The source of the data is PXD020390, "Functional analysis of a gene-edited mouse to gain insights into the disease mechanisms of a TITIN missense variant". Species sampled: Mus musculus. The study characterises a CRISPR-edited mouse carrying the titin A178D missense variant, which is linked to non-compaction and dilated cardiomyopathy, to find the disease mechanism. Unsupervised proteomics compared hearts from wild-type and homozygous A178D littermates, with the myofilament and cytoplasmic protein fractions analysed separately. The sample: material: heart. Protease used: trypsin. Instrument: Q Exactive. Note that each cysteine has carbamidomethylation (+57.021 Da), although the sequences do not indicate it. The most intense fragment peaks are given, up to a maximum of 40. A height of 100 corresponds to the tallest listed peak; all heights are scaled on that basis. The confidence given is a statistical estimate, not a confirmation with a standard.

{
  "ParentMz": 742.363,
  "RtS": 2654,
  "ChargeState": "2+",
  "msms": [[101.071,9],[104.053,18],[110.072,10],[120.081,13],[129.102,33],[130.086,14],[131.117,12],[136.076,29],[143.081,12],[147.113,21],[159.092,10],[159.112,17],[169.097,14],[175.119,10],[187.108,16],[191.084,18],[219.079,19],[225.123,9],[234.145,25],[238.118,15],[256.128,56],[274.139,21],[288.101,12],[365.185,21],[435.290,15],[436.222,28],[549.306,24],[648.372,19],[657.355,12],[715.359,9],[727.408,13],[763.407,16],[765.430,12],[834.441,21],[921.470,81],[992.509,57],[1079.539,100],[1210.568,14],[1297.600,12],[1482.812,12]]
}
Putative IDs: {"VSSMSASADVLAMSK": "99%"}
Bonds covered: 13 of 14 | Taxon: Mus musculus | Measured neutral mass: 1482.711 Da | Cleavage: one end was not made by the enzyme
Matched peaks:
y1	147.113
y2	234.145
y3	365.185
y4	436.222
y5	549.306
y6	648.372
y7	763.407
y8	834.441
y9	921.470
y10	992.509
y11	1079.539
y13	1297.600
b2	187.108
b3	274.139
y1-H2O	129.102
y1-NH3	130.086
b2-H2O	169.097
b3-H2O	256.128
a2	159.112
SM-CO internal	191.084
SM internal	219.079
Imm-M	104.053